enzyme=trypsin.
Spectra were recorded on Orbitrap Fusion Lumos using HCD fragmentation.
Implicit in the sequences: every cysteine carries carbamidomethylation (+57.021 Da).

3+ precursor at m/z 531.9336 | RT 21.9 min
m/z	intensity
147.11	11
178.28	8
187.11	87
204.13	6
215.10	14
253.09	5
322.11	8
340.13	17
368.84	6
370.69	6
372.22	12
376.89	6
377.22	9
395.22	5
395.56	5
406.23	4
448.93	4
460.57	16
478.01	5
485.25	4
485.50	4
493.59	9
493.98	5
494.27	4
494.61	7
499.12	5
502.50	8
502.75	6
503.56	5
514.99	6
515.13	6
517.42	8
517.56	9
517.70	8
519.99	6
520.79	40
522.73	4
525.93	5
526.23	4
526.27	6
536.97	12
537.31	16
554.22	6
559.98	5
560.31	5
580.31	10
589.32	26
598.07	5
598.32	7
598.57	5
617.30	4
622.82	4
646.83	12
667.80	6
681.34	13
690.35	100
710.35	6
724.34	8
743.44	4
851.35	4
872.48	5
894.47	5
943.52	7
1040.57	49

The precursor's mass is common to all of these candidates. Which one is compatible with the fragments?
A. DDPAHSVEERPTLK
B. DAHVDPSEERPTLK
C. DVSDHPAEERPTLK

C - DVSDHPAEERPTLK. Compare the matched b and y ions: 8 for A, 7 for B and 15 for C.

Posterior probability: 99%
Peak assignments: 147.11 y1 | 743.44 y6 | 372.22 y6^2 | 872.48 y7 | 943.52 y8 | 1040.57 y9 | 520.79 y9^2 | 589.32 y10^2 | 646.83 y11^2 | 690.35 y12^2 | 460.57 y12^3 | 493.59 y13^3 | 215.10 b2 | 554.22 b5 | 851.35 b8 | 667.80 b12^2 | 724.34 b13^2 | 580.31 y10-H2O^2 | 681.34 y12-H2O^2 | 187.11 a2 | 526.23 a5 | 525.93 precursor-H2O^3 | 253.09 DH internal | 322.11 SDH-H2O internal | 340.13 SDH internal | 526.27 precursor-H2O^3 M+1